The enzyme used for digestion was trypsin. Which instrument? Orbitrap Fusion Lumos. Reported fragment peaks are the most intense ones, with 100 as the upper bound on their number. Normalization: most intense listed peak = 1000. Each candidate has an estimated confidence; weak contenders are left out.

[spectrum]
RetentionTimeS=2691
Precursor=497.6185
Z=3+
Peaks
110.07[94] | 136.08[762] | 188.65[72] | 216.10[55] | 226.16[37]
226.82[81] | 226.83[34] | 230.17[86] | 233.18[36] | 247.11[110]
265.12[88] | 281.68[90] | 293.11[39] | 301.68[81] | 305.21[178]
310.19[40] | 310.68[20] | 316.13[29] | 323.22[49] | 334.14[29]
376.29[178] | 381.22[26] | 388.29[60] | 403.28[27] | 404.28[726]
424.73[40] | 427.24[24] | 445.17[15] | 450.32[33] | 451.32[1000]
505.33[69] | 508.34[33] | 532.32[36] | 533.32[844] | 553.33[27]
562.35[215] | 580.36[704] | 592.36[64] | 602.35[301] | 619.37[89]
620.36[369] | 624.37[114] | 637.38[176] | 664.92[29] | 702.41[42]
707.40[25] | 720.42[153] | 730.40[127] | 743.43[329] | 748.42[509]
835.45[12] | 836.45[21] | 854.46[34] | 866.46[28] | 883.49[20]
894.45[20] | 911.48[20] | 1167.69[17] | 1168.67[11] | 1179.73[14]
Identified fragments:
ion	m/z
y1	451.32
y1²⁺	226.16
y2	580.36
y3	743.43
b1	404.28
b2	533.32
b3	620.36
b4	748.42
b5	911.48
y2-H2O	562.35
y2-H2O²⁺	281.68
y4-NH3	854.46
y4-H2O²⁺	427.24
b3-H2O	602.35
b4-H2O	730.40
b5-NH3	894.45
a1	376.29
a2	505.33
a3	592.36
a4	720.42
a5	883.49
internal SQ	216.10
internal YE-CO	265.12
internal YE	293.11
immonium Y	136.08
whole tag	305.21
Hits:
* (+304.21)-VESQYEK(+304.21) 0.95
Modifications: a TMTpro tag on the N-terminus and a TMTpro tag on K7
Chemical formula: C54[13C]14H109N11[15N]4O21
Intensity explained: 81%
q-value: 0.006
Observed mass: 1489.834 Da